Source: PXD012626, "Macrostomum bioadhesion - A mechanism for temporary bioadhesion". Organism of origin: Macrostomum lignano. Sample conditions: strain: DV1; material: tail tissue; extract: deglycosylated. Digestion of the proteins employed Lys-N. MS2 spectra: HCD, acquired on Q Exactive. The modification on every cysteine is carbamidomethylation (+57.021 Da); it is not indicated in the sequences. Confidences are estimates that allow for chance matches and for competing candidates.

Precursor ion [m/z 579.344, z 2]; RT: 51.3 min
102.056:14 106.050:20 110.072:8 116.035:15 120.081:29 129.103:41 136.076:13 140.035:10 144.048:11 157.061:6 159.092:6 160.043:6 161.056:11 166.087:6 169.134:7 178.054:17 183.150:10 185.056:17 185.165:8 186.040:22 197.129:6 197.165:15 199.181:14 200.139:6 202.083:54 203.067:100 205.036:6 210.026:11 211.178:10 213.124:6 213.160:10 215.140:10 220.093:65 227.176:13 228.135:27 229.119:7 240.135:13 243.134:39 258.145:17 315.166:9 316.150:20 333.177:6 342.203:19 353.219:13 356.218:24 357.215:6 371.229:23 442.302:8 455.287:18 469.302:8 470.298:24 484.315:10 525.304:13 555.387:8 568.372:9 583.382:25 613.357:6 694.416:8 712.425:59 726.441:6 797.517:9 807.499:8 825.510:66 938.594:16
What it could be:
- KELVLELLNS [confident, 99%]
Modified residues: none
Calculated mass: 1156.6703 Da
Matched intensity: 69%
Cleavages seen: 8 of 9
Measured neutral mass: 1156.673 Da
Stretches of unproven order: K1-E2
Fragment matches: 106.050: y1+ | 220.093: y2+ | 333.177: y3+ | 258.145: b2+ | 371.229: b3+ | 470.298: b4+ | 583.382: b5+ | 712.425: b6+ | 825.510: b7+ | 938.594: b8+ | 202.083: y2-H2O+ | 203.067: y2-NH3+ | 315.166: y3-H2O+ | 316.150: y3-NH3+ | 240.135: b2-H2O+ | 353.219: b3-H2O+ | 694.416: b6-H2O+ | 807.499: b7-H2O+ | 442.302: a4+ | 555.387: a5+ | 797.517: a7+ | 185.165: internal LV-CO | 199.181: internal LL-CO | 200.139: internal LN-CO | 213.160: internal LV | 215.140: internal EL-CO | 227.176: internal LL | 228.135: internal LN | 243.134: internal EL | 342.203: internal ELV | 356.218: internal LEL | 455.287: internal ELVL | 469.302: internal LELL | 102.056: imm(E)